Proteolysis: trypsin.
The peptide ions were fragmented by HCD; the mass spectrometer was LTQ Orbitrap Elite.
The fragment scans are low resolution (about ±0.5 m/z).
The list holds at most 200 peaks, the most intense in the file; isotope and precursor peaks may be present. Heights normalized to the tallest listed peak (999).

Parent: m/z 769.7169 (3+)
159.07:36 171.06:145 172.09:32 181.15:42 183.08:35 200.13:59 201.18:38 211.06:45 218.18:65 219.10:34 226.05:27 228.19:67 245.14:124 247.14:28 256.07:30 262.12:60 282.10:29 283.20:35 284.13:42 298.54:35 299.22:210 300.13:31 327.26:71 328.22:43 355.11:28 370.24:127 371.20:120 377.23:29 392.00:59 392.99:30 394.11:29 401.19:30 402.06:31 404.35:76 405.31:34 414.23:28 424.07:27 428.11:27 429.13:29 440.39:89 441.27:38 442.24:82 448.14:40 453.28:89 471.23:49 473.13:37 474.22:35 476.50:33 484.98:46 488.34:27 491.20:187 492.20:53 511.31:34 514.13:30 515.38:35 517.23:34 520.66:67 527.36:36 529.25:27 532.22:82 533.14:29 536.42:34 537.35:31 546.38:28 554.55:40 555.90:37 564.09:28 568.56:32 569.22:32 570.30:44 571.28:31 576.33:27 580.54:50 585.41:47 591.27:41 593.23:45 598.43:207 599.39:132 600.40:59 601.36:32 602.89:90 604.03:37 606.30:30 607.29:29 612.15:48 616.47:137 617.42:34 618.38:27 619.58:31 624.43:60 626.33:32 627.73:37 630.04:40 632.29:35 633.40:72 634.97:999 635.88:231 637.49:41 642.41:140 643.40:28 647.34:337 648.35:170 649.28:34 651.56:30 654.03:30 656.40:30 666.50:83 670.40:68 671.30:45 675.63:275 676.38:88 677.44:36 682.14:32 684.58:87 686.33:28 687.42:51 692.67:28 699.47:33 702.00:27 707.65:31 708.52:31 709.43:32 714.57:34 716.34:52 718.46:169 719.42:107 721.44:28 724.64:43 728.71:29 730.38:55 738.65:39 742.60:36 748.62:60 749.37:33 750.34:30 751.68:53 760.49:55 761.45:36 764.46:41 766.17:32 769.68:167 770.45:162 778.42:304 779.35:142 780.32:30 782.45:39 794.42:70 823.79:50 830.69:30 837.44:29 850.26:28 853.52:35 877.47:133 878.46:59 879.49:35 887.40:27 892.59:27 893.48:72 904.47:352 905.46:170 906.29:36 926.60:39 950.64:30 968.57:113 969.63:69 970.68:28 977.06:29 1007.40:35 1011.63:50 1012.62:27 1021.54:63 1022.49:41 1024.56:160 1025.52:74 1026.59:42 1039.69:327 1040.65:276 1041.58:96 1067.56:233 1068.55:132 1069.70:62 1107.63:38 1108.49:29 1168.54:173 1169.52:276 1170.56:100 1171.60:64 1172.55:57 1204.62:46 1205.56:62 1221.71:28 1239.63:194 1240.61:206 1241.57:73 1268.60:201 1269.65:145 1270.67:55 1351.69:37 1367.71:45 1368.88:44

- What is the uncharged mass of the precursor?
  2306.129 Da = 3 × (m/z − 1.00728).

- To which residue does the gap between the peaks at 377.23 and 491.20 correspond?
  Gap 113.97: asparagine (N), residue mass 114.04.

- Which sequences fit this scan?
  KVVISAPSADAPM[+15.9949]FVMGVNDDK (98%)

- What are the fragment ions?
  - 228.19: b2
- 245.14: y2-NH3
- 299.22: a3
- 327.26: b3
- 377.23: y3
- 440.39: b4
- 491.20: y4
- 492.20: y4 iso1
- 527.36: b5
- 598.43: b6
- 634.97: y11^2
- 642.41: b13^2
- 647.34: y6
- 648.35: y6 iso1
- 778.42: y7
- 779.35: y7 iso1
- 782.45: b8
- 853.52: b9
- 877.47: y8
- 878.46: y8 iso1
- 968.57: b10
- 969.63: b10 iso1
- 1024.56: y9
- 1025.52: y9 iso1
- 1039.69: b11
- 1268.60: y11
- 1269.65: y11 iso1

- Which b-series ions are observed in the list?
  b2, b3, b4, b5, b6, b8, b9, b10, b11 and b13.